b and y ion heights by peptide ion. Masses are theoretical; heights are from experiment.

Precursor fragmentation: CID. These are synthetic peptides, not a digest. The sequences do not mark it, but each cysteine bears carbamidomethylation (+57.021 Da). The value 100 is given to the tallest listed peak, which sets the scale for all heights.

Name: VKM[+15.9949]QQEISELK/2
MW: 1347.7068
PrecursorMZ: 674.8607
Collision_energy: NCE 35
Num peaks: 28
228.17 18 b(2)
260.20 25 y(2)
295.18 1 y(5)++
316.17 1 b(5)++
375.21 8 b(3)
389.24 5 y(3)
423.73 1 y(7)++
437.23 1 b(7)++
476.27 43 y(4)
480.74 1 b(8)++
487.76 1 y(8)++
503.26 3 b(4)
545.27 8 b(9)++
561.28 25 y(9)++
589.36 23 y(5)
601.81 2 b(10)++
625.33 54 y(10)++
631.32 11 b(5)
718.40 17 y(6)
760.37 9 b(6)
846.46 20 y(7)
873.45 23 b(7)
960.48 6 b(8)
974.52 32 y(8)
1089.52 36 b(9)
1121.55 100 y(9)
1202.61 19 b(10)
1249.65 1 y(10)

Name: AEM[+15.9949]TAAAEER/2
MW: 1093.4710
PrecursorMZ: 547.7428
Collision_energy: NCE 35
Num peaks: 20
175.12 11 y(1)
201.09 6 b(2)
304.16 12 y(2)
323.66 1 y(6)++
348.12 10 b(3)
374.19 43 y(7)++
433.20 24 y(3)
447.70 61 y(8)++
449.17 32 b(4)
504.24 48 y(4)
512.22 6 y(9)++
520.21 48 b(5)
575.28 100 y(5)
591.24 19 b(6)
646.32 27 y(6)
662.28 12 b(7)
747.36 43 y(7)
791.32 7 b(8)
894.40 20 y(8)
920.37 17 b(9)

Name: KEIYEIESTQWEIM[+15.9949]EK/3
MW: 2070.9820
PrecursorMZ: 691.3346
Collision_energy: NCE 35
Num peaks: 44
212.10 1 y(3)++
258.14 3 b(2)
267.65 1 b(4)++
276.16 5 y(2)
332.17 1 b(5)++
333.16 1 y(5)++
371.23 5 b(3)
388.71 2 b(6)++
423.19 31 y(3)
426.20 16 y(6)++
453.23 5 b(7)++
490.23 9 y(7)++
496.75 3 b(8)++
534.29 8 b(4)
536.27 36 y(4)
540.76 9 y(8)++
547.27 5 b(9)++
584.27 9 y(9)++
611.30 39 b(10)++
648.79 14 y(10)++
663.33 29 b(5)
665.32 59 y(5)
704.34 24 b(11)++
705.33 6 y(11)++
768.86 43 b(12)++
776.42 26 b(6)
825.41 35 b(13)++
851.39 100 y(13)++
851.40 100 y(6)
898.92 19 b(14)++
905.46 24 b(7)
963.45 32 b(15)++
972.45 2 y(15)++
979.46 18 y(7)
992.49 10 b(8)
1080.50 4 y(8)
1093.54 9 b(9)
1167.54 6 y(9)
1221.60 16 b(10)
1296.58 2 y(10)
1407.68 1 b(11)
1409.66 1 y(11)
1536.72 1 b(12)
1649.81 1 b(13)

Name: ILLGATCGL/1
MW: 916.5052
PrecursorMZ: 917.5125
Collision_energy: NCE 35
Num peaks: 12
340.26 1 b(3)
349.15 10 y(3)
397.28 3 b(4)
450.20 23 y(4)
468.32 8 b(5)
521.24 8 y(5)
569.37 16 b(6)
578.26 38 y(6)
691.34 100 y(7)
729.40 40 b(7)
786.42 41 b(8)
804.43 9 y(8)

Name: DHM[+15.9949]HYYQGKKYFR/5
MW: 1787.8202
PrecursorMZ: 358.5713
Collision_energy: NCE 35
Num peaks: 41
127.05 1 b(2)++
161.60 1 y(2)++
175.12 16 y(1)
179.73 1 b(4)+++
200.57 2 b(3)++
205.12 2 y(4)+++
243.13 9 y(3)++
253.09 12 b(2)
266.83 5 y(6)+++
269.10 13 b(4)++
288.44 3 b(6)+++
307.18 6 y(4)++
309.51 3 y(7)+++
322.19 11 y(2)
331.13 11 b(7)+++
350.14 44 b(8)+++
350.63 10 b(5)++
363.87 10 y(8)+++
371.22 3 y(5)++
392.83 10 b(9)+++
399.73 18 y(6)++
400.13 15 b(3)
418.22 100 y(9)+++
432.16 16 b(6)++
435.53 11 b(10)+++
463.76 17 y(7)++
463.91 17 y(10)+++
485.25 10 y(3)
496.19 3 b(7)++
512.92 2 y(11)+++
537.19 4 b(4)
545.30 15 y(8)++
558.61 1 y(12)+++
588.75 1 b(9)++
613.35 3 y(4)
626.83 2 y(9)++
652.80 1 b(10)++
695.36 1 y(10)++
700.25 1 b(5)
768.87 1 y(11)++
798.46 1 y(6)

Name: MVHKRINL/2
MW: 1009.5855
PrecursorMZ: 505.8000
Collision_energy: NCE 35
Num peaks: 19
231.12 2 b(2)
246.14 2 y(2)
258.17 1 y(4)++
322.22 1 y(5)++
326.69 1 b(5)++
359.23 1 y(3)
368.18 13 b(3)
383.23 3 b(6)++
390.75 100 y(6)++
440.25 25 b(7)++
440.28 25 y(7)++
496.27 15 b(4)
515.33 11 y(4)
643.42 23 y(5)
652.37 2 b(5)
765.46 4 b(6)
780.48 14 y(6)
879.50 1 b(7)
879.55 1 y(7)

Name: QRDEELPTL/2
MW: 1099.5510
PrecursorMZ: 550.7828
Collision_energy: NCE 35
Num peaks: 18
233.15 3 y(2)
265.12 1 b(4)++
285.17 1 b(2)
330.20 68 y(3)
386.19 1 b(6)++
400.19 1 b(3)
434.71 13 b(7)++
443.29 6 y(4)
485.24 25 b(8)++
529.24 3 b(4)
572.33 1 y(5)
658.28 8 b(5)
701.37 1 y(6)
771.36 100 b(6)
816.40 1 y(7)
868.42 1 b(7)
969.46 2 b(8)
972.50 1 y(8)